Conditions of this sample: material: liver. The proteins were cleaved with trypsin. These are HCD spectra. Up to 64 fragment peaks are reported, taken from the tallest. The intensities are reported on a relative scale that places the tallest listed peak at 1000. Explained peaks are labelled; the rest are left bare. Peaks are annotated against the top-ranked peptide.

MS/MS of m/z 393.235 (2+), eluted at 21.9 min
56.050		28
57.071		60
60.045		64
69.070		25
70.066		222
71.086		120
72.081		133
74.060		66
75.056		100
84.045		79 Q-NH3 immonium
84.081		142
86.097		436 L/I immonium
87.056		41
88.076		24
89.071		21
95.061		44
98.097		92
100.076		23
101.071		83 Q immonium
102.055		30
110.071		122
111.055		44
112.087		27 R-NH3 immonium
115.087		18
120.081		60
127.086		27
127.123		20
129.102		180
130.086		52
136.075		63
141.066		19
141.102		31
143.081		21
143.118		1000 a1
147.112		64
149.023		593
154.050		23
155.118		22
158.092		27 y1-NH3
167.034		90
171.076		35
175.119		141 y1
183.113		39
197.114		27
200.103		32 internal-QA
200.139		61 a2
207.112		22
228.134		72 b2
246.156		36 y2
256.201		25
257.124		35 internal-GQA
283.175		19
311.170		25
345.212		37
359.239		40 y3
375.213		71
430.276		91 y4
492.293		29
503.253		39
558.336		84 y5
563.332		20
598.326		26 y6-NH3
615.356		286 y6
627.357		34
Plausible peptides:
  [Carbamidomethyl]-IGQAIAR [highly likely]
Formula: C33H60N12O10
Backbone bonds with an ion: 6 of 6
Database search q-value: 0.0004